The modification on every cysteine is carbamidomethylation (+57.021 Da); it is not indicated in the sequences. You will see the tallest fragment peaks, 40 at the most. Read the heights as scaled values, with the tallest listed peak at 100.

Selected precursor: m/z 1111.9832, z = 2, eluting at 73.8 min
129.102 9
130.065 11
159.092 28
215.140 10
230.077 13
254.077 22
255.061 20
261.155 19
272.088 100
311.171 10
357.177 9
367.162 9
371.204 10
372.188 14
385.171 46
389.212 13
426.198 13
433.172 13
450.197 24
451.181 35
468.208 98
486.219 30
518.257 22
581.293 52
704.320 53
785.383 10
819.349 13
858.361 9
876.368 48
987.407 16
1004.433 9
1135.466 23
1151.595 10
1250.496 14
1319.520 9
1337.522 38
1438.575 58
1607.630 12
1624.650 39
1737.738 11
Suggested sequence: (ac)-DNLTLWTSDMQGDGEEQNK
Confidence in the match: 0.99
Other candidates: none
PTMs: acetylation on the N-terminus
Precursor mass error: +3.8 ppm
Explained intensity: 88%
Backbone bonds with an ion: 15 of 18
Ion assignments: {"261.155": "y2", "389.212": "y3", "518.257": "y4", "704.320": "y6", "819.349": "y7", "876.368": "y8", "1004.433": "y9", "1135.466": "y10", "1250.496": "y11", "1337.522": "y12", "1438.575": "y13", "1624.650": "y14", "1737.738": "y15", "272.088": "b2", "385.171": "b3", "486.219": "b4", "785.383": "b6", "129.102": "y1-H2O", "371.204": "y3-H2O", "372.188": "y3-NH3", "858.361": "y8-H2O", "987.407": "y9-NH3", "1319.520": "y12-H2O", "1607.630": "y14-NH3", "254.077": "b2-H2O", "255.061": "b2-NH3", "367.162": "b3-H2O", "468.208": "b4-H2O", "581.293": "b5-H2O", "357.177": "a3", "215.140": "int(LT)", "230.077": "int(GDG)", "159.092": "immonium W"}

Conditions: The sample derives from Homo sapiens. The sample was digested using trypsin. How were the ions fragmented? By HCD.